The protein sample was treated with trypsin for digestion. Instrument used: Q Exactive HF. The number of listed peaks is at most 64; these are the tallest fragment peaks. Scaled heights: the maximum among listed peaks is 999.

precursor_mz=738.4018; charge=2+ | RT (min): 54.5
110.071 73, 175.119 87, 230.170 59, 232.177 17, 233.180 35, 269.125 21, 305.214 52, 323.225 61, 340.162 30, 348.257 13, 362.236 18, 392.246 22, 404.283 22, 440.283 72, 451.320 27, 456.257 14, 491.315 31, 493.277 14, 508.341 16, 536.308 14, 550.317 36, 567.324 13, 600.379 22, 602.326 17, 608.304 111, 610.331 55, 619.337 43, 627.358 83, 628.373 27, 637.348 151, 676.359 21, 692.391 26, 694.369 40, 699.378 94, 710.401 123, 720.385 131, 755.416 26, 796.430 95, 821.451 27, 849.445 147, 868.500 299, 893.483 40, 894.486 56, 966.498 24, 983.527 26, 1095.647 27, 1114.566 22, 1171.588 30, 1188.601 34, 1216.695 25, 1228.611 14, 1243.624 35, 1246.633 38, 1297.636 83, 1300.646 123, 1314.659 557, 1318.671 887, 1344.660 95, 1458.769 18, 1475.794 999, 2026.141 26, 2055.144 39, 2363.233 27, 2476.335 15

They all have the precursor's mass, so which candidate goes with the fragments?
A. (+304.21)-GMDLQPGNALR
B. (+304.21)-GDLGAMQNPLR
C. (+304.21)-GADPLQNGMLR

Candidate A. A count of matched b and y ions gives 11 for A, 6 for B and 4 for C.

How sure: 0.99
Matched peaks: y1 = 175.119, tag ion = 305.214, b1 = 362.236, y4-NH3 = 456.257, b2 = 493.277, b3 = 608.304, y6-NH3 = 610.331, y6 = 627.358, y7 = 755.416, a5 = 821.451, b5 = 849.445, y8 = 868.500, y9-NH3 = 966.498, y9 = 983.527, y10 = 1114.566, b9 = 1188.601, p = 1475.794